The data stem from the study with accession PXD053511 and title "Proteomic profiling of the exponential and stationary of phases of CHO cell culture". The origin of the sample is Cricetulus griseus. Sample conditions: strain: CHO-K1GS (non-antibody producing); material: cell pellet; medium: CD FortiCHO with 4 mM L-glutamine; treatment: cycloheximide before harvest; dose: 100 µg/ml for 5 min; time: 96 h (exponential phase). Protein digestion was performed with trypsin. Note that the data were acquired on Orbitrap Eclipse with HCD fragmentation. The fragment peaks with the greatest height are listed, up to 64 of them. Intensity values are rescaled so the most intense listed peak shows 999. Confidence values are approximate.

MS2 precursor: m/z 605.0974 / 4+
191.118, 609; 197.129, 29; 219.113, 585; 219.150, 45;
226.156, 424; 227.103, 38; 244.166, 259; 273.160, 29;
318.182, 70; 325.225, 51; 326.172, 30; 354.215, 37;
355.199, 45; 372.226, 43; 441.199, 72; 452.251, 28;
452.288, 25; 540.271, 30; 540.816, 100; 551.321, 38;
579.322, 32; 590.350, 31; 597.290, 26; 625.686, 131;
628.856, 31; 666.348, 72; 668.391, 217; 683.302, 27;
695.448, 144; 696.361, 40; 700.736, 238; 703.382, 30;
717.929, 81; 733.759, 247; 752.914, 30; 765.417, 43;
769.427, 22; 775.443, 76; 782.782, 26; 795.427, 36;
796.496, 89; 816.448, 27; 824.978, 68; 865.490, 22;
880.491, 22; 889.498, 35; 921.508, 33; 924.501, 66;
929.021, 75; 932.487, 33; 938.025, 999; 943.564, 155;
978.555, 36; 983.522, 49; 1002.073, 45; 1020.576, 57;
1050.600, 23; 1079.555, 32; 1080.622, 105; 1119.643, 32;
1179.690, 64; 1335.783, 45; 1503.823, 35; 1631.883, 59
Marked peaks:
mz,ion
244.166,y2 +PK
372.226,y3 +Q
695.448,y6 +PLI
796.496,y7 +T
943.564,y8 +F
1080.622,y9 +H
540.816,y9++
1179.690,y10 +V
590.350,y10++
1335.783,y12 +GV
668.391,y12++
717.929,y13++ +V
775.443,y14++ +D
824.978,y15++ +V
889.498,y16++ +E
938.025,y17++ +P
625.686,y17+++
1002.073,y18++ +K
1050.600,y19++ +P
700.736,y19+++
733.759,y20+++ +V
782.782,y21+++ +F
219.113,b2 +AF
318.182,b3 +V
769.427,b7
983.522,b9 +VD
226.156,y2-H2O
354.215,y3-H2O
355.199,y3-NH3
880.491,y16-H2O++
929.021,y17-H2O++
191.118,a2
197.129,internal VP
227.103,internal PE
325.225,internal VPK
326.172,internal PEV
441.199,internal PEVD
452.251,internal PKPE
452.288,internal PLIQ
540.271,internal PEVDV
551.321,internal PKPEV
597.290,internal PEVDVG
666.348,internal PKPEVD
Suggested sequence: AFVPKPEVDVGVVHFTPLIQPK - very strong
PTMs: none
Molecular formula: C116H181N27O29
Monoisotopic mass: 2416.3519 Da
Mass error: +3.6 ppm
Explained intensity: 88%
Bond coverage: 17 of 21
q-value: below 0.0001
Neutral mass: 2416.360 Da